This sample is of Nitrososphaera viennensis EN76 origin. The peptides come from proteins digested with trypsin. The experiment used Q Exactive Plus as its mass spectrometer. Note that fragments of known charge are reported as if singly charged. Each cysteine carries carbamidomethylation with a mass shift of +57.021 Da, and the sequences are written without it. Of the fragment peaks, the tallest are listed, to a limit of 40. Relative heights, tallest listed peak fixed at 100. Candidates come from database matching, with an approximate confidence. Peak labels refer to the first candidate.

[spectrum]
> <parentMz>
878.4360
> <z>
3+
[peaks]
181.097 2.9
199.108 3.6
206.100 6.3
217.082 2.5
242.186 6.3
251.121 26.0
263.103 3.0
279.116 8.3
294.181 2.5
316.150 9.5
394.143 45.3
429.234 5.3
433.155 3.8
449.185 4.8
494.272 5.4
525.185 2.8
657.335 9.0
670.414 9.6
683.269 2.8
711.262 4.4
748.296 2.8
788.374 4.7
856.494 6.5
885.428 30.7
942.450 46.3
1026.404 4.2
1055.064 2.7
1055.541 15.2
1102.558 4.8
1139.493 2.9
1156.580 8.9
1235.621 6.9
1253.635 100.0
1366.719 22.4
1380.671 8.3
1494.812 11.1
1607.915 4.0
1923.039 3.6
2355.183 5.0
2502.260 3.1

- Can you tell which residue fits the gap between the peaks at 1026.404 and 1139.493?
  Here the gap is 113.089, a match for leucine or isoleucine (L/I) with its residue mass of 113.084.

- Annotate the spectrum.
  internal PT-H2O at 181.097 | internal PT at 199.108 | internal SE at 217.082 | internal LK at 242.186 | a2 at 251.121 | internal FD at 263.103 | b2 at 279.116 | internal SEV at 316.150 | b3 at 394.143 | internal SEVL at 429.234 | internal DMW at 433.155 | internal GPMY at 449.185 | y4 at 494.272 | b4 at 525.185 | y5 at 657.335 | a5 at 683.269 | b5 at 711.262 | y6 at 788.374 | y7 at 885.428 | y8 at 942.450 | b8 at 1026.404 | y18 2+ at 1055.064 | y9 at 1055.541 | b9 at 1139.493 | y10 at 1156.580 | y11-H2O at 1235.621 | y11 at 1253.635 | y12 at 1366.719 | b11 at 1380.671 | y13 at 1494.812 | y17 at 1923.039 | y20 at 2355.183 | y21 at 2502.260

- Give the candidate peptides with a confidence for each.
  MFDMWSEVLKLPTIGPMYAFTR (99%)

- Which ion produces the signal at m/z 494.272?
  That's y4 at m/z 494.272, in other words the last 4 residues (AFTR), charge 1+.

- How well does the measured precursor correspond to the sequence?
  Calculation gives m/z 878.4370, hence an error of -1.1 ppm.

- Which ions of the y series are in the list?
  y4, y5, y6, y7, y8, y9, y10, y11, y12, y13, y17, y18, y20 and y21.